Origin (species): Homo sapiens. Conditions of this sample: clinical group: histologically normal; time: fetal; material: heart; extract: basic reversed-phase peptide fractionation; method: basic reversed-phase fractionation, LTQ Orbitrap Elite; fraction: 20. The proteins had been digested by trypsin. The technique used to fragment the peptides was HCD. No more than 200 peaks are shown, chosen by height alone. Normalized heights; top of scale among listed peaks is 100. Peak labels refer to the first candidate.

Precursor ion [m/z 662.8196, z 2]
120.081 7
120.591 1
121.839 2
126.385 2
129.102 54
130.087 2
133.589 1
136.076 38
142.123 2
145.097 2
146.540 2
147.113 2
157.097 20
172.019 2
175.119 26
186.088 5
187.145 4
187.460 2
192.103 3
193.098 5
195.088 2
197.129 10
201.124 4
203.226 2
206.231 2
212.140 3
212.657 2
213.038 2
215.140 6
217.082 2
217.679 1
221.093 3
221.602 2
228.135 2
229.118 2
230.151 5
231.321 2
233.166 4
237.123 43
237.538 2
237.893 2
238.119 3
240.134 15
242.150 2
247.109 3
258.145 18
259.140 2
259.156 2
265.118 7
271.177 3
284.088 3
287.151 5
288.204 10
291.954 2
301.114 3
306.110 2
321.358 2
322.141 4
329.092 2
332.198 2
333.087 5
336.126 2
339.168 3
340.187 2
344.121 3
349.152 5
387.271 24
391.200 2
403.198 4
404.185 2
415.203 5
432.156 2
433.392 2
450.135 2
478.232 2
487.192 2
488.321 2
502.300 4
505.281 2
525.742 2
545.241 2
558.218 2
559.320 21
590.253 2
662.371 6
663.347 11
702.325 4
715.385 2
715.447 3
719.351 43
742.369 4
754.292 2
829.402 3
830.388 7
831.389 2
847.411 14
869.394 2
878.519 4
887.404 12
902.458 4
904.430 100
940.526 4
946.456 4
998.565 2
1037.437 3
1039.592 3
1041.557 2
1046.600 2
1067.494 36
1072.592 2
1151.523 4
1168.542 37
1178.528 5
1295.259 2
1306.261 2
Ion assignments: [(175.119, "y_1"), (288.204, "y_2"), (387.271, "y_3"), (502.300, "y_4"), (559.320, "y_5"), (719.351, "y_6"), (847.411, "y_7"), (904.430, "y_8"), (1067.494, "y_9"), (1168.542, "y_10"), (157.097, "b_1"), (258.145, "b_2"), (478.232, "b_4"), (1037.437, "b_9"), (271.177, "y_2-NH3"), (702.325, "y_6-NH3"), (829.402, "y_7-H2O"), (830.388, "y_7-NH3"), (415.203, "y_7-H2O²⁺"), (887.404, "y_8-NH3"), (525.742, "y_9-NH3²⁺"), (1151.523, "y_10-NH3"), (240.134, "b_2-H2O"), (403.198, "b_3-H2O"), (129.102, "a_1"), (230.151, "a_2"), (186.088, "internal-GQ"), (193.098, "internal-YG-CO"), (221.093, "internal-YG"), (237.123, "internal-TY-CO"), (247.109, "internal-TY-H2O"), (265.118, "internal-TY"), (322.141, "internal-TYG"), (333.087, "internal-C(cam)GD"), (349.152, "internal-YGQ"), (432.156, "internal-C(cam)GDV"), (136.076, "imm(Y)"), (831.389, "y_7-NH3 M+1")]
Match: (carb)-ITYGQC(cam)GDVLR - almost certain
Calculated mass: 1323.6241 Da
Error: +0.4 ppm
Cleavages seen: 10 of 10
Neutral mass: 1323.625 Da